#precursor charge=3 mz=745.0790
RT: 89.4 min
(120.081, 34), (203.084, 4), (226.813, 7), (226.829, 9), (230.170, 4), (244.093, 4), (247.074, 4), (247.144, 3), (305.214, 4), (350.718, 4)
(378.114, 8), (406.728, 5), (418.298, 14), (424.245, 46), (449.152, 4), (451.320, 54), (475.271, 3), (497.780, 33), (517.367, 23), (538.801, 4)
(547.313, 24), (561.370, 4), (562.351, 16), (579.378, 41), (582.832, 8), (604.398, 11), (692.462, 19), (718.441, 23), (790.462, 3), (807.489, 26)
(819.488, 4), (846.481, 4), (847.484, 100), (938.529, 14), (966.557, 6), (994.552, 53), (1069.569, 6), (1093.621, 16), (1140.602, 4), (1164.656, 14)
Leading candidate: (tmtpro)-LVSNEFVAMMDLQK(tmtpro) (very high, 99%)
Modified residues: a TMTpro tag on the N-terminus and a TMTpro tag on K14; Calculated monoisotopic mass: 2232.2143 Da; Precursor mass error: +0.4 ppm; Explained intensity: 77%; Backbone bonds with an ion: 13 of 13; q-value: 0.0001; Observed mass: 2232.215 Da; Residues the ladder does not order: none
Explained peaks:
imm F 120.081
internal AM 203.084
internal NE 244.093
internal MD 247.074
internal FV 247.144
tag ion 305.214
internal MMD 378.114
b1 418.298
internal AMMD 449.152
y1 451.320
b2 517.367
y2-H2O 561.370
y2-NH3 562.351
y2 579.378
b3 604.398
y3 692.462
b4 718.441
y4-NH3 790.462
y4 807.489
a5 819.488
b5 847.484
y5 938.529
a6 966.557
b6 994.552
y6 1069.569
b7 1093.621
y7 1140.602
b8 1164.656

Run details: For digestion, trypsin was used. The instrument in this experiment was Orbitrap Fusion Lumos.